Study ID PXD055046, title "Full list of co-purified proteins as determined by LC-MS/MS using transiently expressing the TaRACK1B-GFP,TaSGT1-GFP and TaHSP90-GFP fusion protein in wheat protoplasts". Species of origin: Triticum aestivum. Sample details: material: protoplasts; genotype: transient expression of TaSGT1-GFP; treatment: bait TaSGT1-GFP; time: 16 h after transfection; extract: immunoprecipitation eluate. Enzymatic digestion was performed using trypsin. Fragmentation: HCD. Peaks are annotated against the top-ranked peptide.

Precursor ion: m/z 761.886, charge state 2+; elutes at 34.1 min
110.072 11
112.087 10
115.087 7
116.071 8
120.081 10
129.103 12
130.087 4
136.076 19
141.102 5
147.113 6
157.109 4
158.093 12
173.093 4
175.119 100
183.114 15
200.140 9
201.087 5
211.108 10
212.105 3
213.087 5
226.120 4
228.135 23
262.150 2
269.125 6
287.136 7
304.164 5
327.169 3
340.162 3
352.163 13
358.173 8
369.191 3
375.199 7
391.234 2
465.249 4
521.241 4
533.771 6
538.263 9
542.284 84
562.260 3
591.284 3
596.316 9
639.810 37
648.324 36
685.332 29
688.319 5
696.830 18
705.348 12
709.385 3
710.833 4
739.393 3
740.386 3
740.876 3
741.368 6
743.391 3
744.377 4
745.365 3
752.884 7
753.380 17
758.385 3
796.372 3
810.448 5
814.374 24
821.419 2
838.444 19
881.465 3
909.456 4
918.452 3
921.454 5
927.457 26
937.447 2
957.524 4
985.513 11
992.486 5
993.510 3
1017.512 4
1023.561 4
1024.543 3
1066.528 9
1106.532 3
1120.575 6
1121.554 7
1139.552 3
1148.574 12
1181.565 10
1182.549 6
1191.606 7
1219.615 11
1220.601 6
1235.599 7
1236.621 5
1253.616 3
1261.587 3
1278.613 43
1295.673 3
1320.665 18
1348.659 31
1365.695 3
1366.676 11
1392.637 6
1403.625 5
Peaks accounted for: 175.119 y1; 542.284 y8++; 1278.613 y10-NH3; 639.810 y10-NH3++; 648.324 y10++; 1348.659 b11; 685.332 y5; 927.457 y7; 814.374 y6; 228.135 b2; 838.444 b7; 136.076 imm. Y; 696.830 y11-NH3++; 1320.665 a11; 753.380 prec-NH3++; 158.093 y1-NH3; 705.348 y11++; 1148.574 b9; 1219.615 b10; 985.513 b8; 120.081 imm. F; 112.087 imm. R-NH3; 1181.565 y9-NH3; 211.108 b2-NH3; 200.140 a2; 538.263 y4; 1066.528 y8-NH3; 596.316 b5; 358.173 y3-NH3; 752.884 prec-H2O++; 375.199 y3; 287.136 y2-NH3; 533.771 y8-NH3++; 1120.575 a9; 213.087 int(PD); 201.087 int(AE); 810.448 a7; 304.164 y2; 157.109 y1-H2O; 909.456 y7-H2O; 173.093 int(AE-CO); 521.241 y4-NH3; 957.524 a8; 212.105 int(NP); 591.284 y9-NH3++; 758.385 int(PDRIEF); 369.191 int(PDR); 796.372 y6-H2O; 821.419 b7-NH3
ID: INPDRIEFYAER 99%
Modifications: none
Formula: C68H103N19O21
Calculated monoisotopic mass: 1521.7576 Da
Bonds covered: 10 of 11
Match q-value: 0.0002
Neutral mass: 1521.757 Da